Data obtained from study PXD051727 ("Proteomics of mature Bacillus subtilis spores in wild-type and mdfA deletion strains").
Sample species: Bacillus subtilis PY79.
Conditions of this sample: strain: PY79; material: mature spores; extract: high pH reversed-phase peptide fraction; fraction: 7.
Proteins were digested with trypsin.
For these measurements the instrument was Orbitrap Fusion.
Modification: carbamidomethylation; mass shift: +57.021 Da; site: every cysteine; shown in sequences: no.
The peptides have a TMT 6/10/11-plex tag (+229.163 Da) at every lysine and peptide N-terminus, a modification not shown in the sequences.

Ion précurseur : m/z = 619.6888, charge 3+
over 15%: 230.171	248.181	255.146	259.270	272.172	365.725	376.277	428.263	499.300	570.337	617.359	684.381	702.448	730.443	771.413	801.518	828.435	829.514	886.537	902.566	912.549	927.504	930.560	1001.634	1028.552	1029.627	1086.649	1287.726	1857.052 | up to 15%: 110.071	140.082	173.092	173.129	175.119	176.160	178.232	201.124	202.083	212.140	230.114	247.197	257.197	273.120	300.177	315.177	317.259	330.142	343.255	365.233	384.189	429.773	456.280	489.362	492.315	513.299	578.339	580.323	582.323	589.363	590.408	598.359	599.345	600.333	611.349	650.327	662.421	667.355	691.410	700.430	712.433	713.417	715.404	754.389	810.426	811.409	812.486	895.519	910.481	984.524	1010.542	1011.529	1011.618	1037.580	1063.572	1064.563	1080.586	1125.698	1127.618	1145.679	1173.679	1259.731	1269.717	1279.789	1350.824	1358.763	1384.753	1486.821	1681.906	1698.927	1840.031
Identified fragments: 175.119 (y1 +R) | 272.172 (y2 +P) | 428.263 (y4 +GV) | 499.300 (y5 +A) | 570.337 (y6 +A) | 684.381 (y7 +N) | 771.413 (y8 +S) | 828.435 (y9 +G) | 927.504 (y10 +V) | 1028.552 (y11 +T) | 1127.618 (y12 +V) | 1384.753 (y15 +GSI) | 617.359 (b4) | 730.443 (b5 +I) | 365.725 (b5^2) | 829.514 (b6 +V) | 930.560 (b7 +T) | 1029.627 (b8 +V) | 1086.649 (b9 +G) | 1173.679 (b10 +S) | 1287.726 (b11 +N) | 1358.763 (b12 +A) | 715.404 (b13^2 +A) | 1486.821 (b14 +G) | 255.146 (y2-NH3) | 667.355 (y7-NH3) | 754.389 (y8-NH3) | 810.426 (y9-H2O) | 811.409 (y9-NH3) | 910.481 (y10-NH3) | 1010.542 (y11-H2O) | 1011.529 (y11-NH3) | 456.280 (b2-NH3) | 513.299 (b3-NH3) | 599.345 (b4-H2O) | 600.333 (b4-NH3) | 300.177 (b4-H2O^2) | 712.433 (b5-H2O) | 713.417 (b5-NH3) | 812.486 (b6-NH3) | 912.549 (b7-H2O) | 1011.618 (b8-H2O) | 578.339 (b10-H2O^2) | 1269.717 (b11-H2O) | 589.363 (a4) | 702.448 (a5) | 801.518 (a6) | 902.566 (a7) | 1001.634 (a8) | 1259.731 (a11) | 1857.052 (prec) | 173.129 (internal SI-CO) | 201.124 (internal SI) | 202.083 (internal SN) | 273.120 (internal SNA) | 330.142 (internal GSNA) | 230.171 (cleaved tag)
Candidates, best first:
  RSGSIVTVGSNAAGVPR - 99%
Modified residues: only the fixed ones
Monoisotopic mass: 1856.0431 Da
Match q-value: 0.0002
Observed mass: 1856.045 Da
Order not shown by the fragments: R1-S2, G3-S4